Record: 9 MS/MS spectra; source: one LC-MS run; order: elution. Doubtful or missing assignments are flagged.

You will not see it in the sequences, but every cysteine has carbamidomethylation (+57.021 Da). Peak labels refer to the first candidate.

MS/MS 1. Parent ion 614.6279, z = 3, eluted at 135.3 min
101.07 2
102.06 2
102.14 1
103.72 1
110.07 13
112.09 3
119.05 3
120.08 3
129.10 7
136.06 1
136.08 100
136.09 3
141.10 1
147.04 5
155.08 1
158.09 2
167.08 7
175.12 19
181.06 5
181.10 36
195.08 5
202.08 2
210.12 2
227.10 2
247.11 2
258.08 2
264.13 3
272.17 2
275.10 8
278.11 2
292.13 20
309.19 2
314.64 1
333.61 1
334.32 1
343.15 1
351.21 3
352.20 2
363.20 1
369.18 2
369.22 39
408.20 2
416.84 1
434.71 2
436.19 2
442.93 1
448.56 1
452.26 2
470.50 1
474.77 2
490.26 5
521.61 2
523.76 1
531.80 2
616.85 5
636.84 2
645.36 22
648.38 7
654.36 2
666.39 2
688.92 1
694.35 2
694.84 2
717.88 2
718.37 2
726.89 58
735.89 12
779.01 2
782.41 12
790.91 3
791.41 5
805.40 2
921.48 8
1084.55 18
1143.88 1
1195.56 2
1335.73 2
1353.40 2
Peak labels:
Q immonium 101.07
R-NH3 immonium 112.09
Y immonium 136.08
y1-NH3 158.09
y1 175.12
a2 264.13
y2 272.17
b2-NH3 275.10
internal-YGG 278.11
b2 292.13
y3-H2O 351.21
y3-NH3 352.20
y3 369.22
y4-H3PO4 452.26
y9-H3PO4++ 474.77
y9++ 523.76
y10-H3PO4++ 531.80
y12-H3PO4++ 616.85
y13-H3PO4++ 645.36
y6-H3PO4 648.38
y13++ 694.35
y14-H3PO4++ 726.89
y15-H3PO4++ 790.91
Potential peptides:
* YQYGGLNSGRPVT[Phospho]PPR | 0.50
* YQYGGLNS[Phospho]GRPVTPPR | 0.45
Too few site-determining ions to place the modification firmly.

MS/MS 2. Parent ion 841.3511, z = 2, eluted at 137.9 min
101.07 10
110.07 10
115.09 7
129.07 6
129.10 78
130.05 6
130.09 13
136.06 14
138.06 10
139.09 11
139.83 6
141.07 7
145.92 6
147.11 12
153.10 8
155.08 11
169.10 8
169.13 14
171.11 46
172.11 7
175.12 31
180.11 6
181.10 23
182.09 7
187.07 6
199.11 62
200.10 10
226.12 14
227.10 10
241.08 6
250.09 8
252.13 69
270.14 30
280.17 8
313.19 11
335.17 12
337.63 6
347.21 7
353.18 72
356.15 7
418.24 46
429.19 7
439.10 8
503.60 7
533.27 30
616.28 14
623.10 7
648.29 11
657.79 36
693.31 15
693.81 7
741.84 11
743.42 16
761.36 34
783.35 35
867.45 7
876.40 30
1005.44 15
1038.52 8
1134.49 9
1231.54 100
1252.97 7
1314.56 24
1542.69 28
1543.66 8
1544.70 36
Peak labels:
internal-PA 169.10
a2 171.11
y1 175.12
b2-H2O 181.10
internal-DA 187.07
b2 199.11
internal-PE 227.10
b3-H2O 252.13
b3 270.14
b4-H3PO4 353.18
internal-PEE 356.15
y4 418.24
y5 533.27
y11++ 616.28
y6 648.29
y12-H3PO4++ 657.79
y13-H3PO4++ 693.31
y14-H3PO4++ 741.84
y8 876.40
y9 1005.44
y10 1134.49
y11 1231.54
Potential peptides:
* TPAT[Phospho]PEEDLDDATAR | 0.99
Chemical formula: C65H105N18O32P | Intensity explained: 54% | Bond coverage: 10 of 14

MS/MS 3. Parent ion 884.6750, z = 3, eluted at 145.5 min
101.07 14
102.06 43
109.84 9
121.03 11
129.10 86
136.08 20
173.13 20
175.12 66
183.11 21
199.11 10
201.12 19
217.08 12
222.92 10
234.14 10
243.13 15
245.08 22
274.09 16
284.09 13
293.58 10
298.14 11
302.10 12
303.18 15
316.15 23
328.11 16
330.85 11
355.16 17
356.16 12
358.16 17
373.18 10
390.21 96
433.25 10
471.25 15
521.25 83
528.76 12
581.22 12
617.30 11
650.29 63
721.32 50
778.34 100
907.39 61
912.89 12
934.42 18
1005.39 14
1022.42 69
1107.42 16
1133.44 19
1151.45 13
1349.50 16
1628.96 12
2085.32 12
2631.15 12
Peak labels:
Q immonium 101.07
E immonium 102.06
a2 173.13
y1 175.12
b2-H2O 183.11
b2 201.12
internal-DE-CO 217.08
internal-DE 245.08
internal-EGD-H2O 284.09
internal-EGD 302.10
y2 303.18
y3-NH3 373.18
y3 390.21
y4 521.25
y5 650.29
y6 721.32
y7 778.34
y8 907.39
y9-NH3 1005.39
y9 1022.42
y10-H2O 1133.44
y10 1151.45
y12-H3PO4 1349.50
Potential peptides:
* LSSNCSGVEGDVT[Phospho]DEDEGAEMSQR | 0.70
* LSSNCS[Phospho]GVEGDVTDEDEGAEMSQR | 0.15
* LSS[Phospho]NCSGVEGDVTDEDEGAEMSQR | 0.10
Too few site-determining ions to place the modification firmly.

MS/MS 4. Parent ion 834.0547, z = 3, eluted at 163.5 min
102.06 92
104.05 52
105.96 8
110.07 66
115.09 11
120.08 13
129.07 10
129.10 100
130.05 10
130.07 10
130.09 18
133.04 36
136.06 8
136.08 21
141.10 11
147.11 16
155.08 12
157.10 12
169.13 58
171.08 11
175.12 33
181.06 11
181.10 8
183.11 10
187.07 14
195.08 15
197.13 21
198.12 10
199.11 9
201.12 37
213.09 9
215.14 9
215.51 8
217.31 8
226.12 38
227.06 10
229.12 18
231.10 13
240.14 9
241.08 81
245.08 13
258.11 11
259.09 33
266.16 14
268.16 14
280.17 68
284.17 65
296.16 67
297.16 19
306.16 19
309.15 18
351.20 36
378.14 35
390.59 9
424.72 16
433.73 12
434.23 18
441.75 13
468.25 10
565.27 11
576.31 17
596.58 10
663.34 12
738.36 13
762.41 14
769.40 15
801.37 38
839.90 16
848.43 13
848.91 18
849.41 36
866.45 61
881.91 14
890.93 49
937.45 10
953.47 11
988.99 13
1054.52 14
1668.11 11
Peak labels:
M immonium 104.05
H immonium 110.07
y1-H2O 129.10
y1-NH3 130.09
C(cam) immonium 133.04
y1 147.11
a2 155.08
y2-H2O 266.16
a3 268.16
y2 284.17
b3 296.16
internal-PQA 297.16
internal-PVT[Phospho] 378.14
y8-H2O++ 424.72
y8++ 433.73
internal-PGQGK 468.25
y7 769.40
y16-H2O++ 839.90
y8-H2O 848.43
y16++ 848.91
y16++ isotope 849.41
y8 866.45
y9 953.47
y10 1054.52
Potential peptides:
* [Gln->pyro-Glu]-QALMPVT[Phospho]PQASVCTSPGQGKDHK | 0.45
* [Gln->pyro-Glu]-QALMPVTPQAS[Phospho]VCTSPGQGKDHK | 0.35
* [Gln->pyro-Glu]-QALMPVTPQASVCTS[Phospho]PGQGKDHK | 0.05
* [Gln->pyro-Glu]-QALMPVTPQASVCT[Phospho]SPGQGKDHK | 0.05
Too few site-determining ions to place the modification firmly.

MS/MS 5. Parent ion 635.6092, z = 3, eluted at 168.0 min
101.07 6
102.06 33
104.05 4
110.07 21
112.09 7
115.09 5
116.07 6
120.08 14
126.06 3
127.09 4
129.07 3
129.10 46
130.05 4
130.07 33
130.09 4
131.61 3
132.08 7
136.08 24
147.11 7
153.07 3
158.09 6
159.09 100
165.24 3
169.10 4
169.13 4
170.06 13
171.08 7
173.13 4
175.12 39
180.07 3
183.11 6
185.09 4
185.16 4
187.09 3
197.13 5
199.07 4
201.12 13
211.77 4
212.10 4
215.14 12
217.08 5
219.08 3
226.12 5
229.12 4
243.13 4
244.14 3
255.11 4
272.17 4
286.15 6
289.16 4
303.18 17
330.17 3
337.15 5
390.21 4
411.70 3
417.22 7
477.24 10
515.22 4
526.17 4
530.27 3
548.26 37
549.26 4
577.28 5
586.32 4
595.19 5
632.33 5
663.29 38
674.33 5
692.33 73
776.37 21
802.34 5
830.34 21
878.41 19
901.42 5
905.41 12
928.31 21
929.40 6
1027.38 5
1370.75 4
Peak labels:
Q immonium 101.07
E immonium 102.06
M immonium 104.05
R-NH3 immonium 112.09
y1-NH3 158.09
y1 175.12
b2-H2O 199.07
b2 217.08
y2-NH3 286.15
y2 303.18
y3 417.22
y4 548.26
y5 663.29
y6 776.37
y7 905.41
Potential peptides:
* TDKTMT[Phospho]ELEIDMNQR | 0.75
* TDKT[Phospho]MTELEIDMNQR | 0.20
Too few site-determining ions to place the modification firmly.

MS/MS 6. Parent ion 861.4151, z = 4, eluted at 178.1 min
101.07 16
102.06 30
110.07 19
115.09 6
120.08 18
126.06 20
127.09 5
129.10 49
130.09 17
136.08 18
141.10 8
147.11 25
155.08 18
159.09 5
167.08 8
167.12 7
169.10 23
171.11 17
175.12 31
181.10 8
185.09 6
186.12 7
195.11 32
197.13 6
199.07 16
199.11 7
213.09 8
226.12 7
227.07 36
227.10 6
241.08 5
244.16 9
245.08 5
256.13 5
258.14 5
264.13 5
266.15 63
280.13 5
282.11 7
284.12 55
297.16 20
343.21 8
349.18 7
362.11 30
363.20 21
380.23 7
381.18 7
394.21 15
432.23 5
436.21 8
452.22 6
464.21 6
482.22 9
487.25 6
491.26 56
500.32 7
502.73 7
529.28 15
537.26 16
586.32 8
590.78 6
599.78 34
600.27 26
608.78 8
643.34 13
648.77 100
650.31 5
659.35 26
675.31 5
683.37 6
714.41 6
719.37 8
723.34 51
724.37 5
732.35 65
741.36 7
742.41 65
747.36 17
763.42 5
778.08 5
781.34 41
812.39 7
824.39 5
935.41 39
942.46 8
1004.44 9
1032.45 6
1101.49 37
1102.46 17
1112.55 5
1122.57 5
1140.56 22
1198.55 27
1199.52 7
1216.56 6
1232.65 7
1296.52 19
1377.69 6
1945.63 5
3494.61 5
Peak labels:
Q immonium 101.07
E immonium 102.06
W immonium 159.09
y1 175.12
b2-NH3 199.11
internal-APG 226.12
internal-PPA 266.15
internal-PGE 284.12
internal-PAQ 297.16
y3 349.18
internal-PPS[Phospho] 362.11
b8-NH3++ 363.20
internal-PGEP 381.18
internal-PPAQ 394.21
y4 436.21
internal-PAPGE 452.22
internal-PGEPT 482.22
b5 487.25
internal-PPPAQ 491.26
y9-H3PO4++ 502.73
y5 537.26
b6 586.32
y11-H3PO4++ 599.78
b7 643.34
y11++ 648.77
a8 714.41
y6 723.34
y14-H3PO4++ 732.35
b8 742.41
y14++ 781.34
y8 935.41
y9-H3PO4 1004.44
y10-H3PO4 1101.49
b24++ 1122.57
y11-H3PO4 1198.55
b13 1232.65
y11 1296.52
Potential peptides:
* SKEAAVGVPPPAQPAPGEPTPPAPPS[Phospho]PDWTSSSR | 0.90
Chemical formula: C149H229N40O52P | Intensity explained: 57% | Bond coverage: 14 of 33

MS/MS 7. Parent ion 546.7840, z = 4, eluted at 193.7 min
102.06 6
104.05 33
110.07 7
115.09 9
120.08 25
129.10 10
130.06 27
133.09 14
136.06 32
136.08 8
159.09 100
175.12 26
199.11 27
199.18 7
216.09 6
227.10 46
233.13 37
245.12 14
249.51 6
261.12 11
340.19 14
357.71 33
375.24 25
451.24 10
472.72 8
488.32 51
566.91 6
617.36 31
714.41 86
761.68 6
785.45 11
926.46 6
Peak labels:
E immonium 102.06
M immonium 104.05
Y immonium 136.08
W immonium 159.09
y1 175.12
internal-PE-CO 199.11
internal-PE 227.10
internal-PY-CO 233.13
y2-NH3 245.12
internal-PY 261.12
internal-PEL 340.19
y6++ 357.71
y3 375.24
b8-H2O++ 451.24
y4 488.32
y5 617.36
y6 714.41
y7 785.45
Potential peptides:
* RKSLVGT[Phospho]PYWMAPELISR | 0.60
* RKS[Phospho]LVGTPYWMAPELISR | 0.20
* RKSLVGTPY[Phospho]WMAPELISR | 0.10
Too few site-determining ions to place the modification firmly.

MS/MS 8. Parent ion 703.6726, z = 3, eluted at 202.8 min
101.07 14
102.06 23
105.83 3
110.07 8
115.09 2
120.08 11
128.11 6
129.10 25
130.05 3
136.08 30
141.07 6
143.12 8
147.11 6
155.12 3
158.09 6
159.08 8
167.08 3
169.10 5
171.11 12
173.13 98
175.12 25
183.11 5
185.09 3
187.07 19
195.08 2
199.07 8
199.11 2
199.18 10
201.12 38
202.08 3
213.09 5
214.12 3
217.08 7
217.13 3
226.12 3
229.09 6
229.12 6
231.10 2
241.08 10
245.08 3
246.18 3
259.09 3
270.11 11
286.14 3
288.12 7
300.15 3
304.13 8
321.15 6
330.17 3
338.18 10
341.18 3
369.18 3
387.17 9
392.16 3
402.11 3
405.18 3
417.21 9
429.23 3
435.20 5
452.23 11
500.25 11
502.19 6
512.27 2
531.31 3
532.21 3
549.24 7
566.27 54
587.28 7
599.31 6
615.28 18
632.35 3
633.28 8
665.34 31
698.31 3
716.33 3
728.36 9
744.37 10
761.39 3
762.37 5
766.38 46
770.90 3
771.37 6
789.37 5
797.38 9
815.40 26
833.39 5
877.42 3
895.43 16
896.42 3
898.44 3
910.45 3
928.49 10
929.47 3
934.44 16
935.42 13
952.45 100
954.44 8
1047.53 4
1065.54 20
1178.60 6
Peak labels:
E immonium 102.06
Y immonium 136.08
internal-IG-CO 143.12
y1-NH3 158.09
internal-GE-CO 159.08
internal-IG 171.11
a2 173.13
y1 175.12
b2-H2O 183.11
internal-GE 187.07
internal-DT-H2O 199.07
b2 201.12
internal-ET-H2O 213.09
internal-VN 214.12
internal-DT 217.08
internal-NN 229.09
internal-LD 229.12
internal-ET 231.10
internal-GET-H2O 270.11
internal-GET 288.12
internal-IGE 300.15
y2-NH3 321.15
internal-LDT 330.17
y2 338.18
internal-NNY 392.16
internal-S[Phospho]YA 402.11
b4 429.23
y3-NH3 435.20
y3 452.23
b5-H2O 512.27
y4-NH3 549.24
y4 566.27
b6-H3PO4 599.31
y5 665.34
b7-H3PO4 762.37
y6 766.38
y7-H2O 877.42
y7 895.43
y8-H2O 934.44
y8-NH3 935.42
y8 952.45
y9-H2O 1047.53
y9 1065.54
Potential peptides:
* TVLDTS[Phospho]YALIGETVNNYR | 0.55
* TVLDT[Phospho]SYALIGETVNNYR | 0.35
Too few site-determining ions to place the modification firmly.

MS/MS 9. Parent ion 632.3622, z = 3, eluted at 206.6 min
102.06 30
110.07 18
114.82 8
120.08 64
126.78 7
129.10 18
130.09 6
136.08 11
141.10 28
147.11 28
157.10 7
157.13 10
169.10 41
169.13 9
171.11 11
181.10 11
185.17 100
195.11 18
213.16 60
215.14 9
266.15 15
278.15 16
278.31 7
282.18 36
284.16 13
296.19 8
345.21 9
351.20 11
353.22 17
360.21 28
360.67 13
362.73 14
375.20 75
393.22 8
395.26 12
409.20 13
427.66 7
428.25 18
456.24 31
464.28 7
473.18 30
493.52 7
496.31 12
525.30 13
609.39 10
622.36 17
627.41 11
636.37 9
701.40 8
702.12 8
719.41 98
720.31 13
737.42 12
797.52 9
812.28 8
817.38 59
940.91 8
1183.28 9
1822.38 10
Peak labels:
y1-H2O 129.10
y1-NH3 130.09
internal-PA-CO 141.10
y1 147.11
internal-PA 169.10
internal-AV 171.11
a2 185.17
internal-PP 195.11
b2 213.16
internal-LT 215.14
internal-LPA 282.18
y3 345.21
internal-PALA 353.22
y7-H3PO4++ 360.21
y6++ 360.67
internal-LPAL 395.26
y7++ 409.20
y4-H3PO4 428.25
internal-PPPT[Phospho] 473.18
b5-H2O 496.31
y5-H3PO4 525.30
b6-H2O 609.39
y6-H3PO4 622.36
b6 627.41
y7-H3PO4 719.41
y7 817.38
Potential peptides:
* IVLTSLPALAVPPPT[Phospho]PTK | 0.90
Chemical formula: C86H148N19O26P | Intensity explained: 59% | Bond coverage: 6 of 17

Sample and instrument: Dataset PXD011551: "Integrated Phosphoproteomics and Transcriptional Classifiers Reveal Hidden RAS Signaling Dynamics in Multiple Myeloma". Sampled organism(s): Homo sapiens. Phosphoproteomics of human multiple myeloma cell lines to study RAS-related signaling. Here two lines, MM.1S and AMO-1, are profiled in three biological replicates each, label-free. Sample conditions: health: multiple myeloma; strain: MM.1S; extract: phosphopeptide enrichment (Fe3+-IMAC). The proteins underwent trypsin digestion. The instrument was Q Exactive Plus, and the fragmentation method was HCD.